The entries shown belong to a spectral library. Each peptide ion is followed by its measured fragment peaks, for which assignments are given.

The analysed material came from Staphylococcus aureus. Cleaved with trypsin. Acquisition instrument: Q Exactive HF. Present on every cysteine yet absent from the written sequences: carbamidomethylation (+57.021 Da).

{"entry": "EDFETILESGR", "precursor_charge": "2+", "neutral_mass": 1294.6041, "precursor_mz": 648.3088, "Mz": [101.071,102.055,110.072,120.081,131.118,136.076,143.118,157.134,166.086,171.113,175.119,185.129,187.144,191.118,200.103,200.139,215.139,219.113,223.108,225.124,227.066,235.108,242.150,245.077,277.118,299.172,313.187,319.172,347.171,353.182,370.208,448.216,525.267,561.299,599.314,674.385,775.431,879.492,904.475,1018.519], "height": [0.19,0.09,0.12,1.00,0.10,0.17,0.12,0.10,0.21,0.13,0.21,0.08,0.33,0.24,0.13,0.11,0.12,0.17,0.09,0.07,0.10,0.08,0.62,0.17,0.09,0.14,0.50,0.17,0.11,0.08,0.10,0.15,0.09,0.30,0.19,0.14,0.26,0.08,0.08,0.09], "assignment": ["","a1","","imm F","","","","","","","y1","","","","","","","","","","b2-18","","","b2","","","","y3","","","","y4","","y5","","y6","y7","","y8",""]}
Estimated probability: 0.99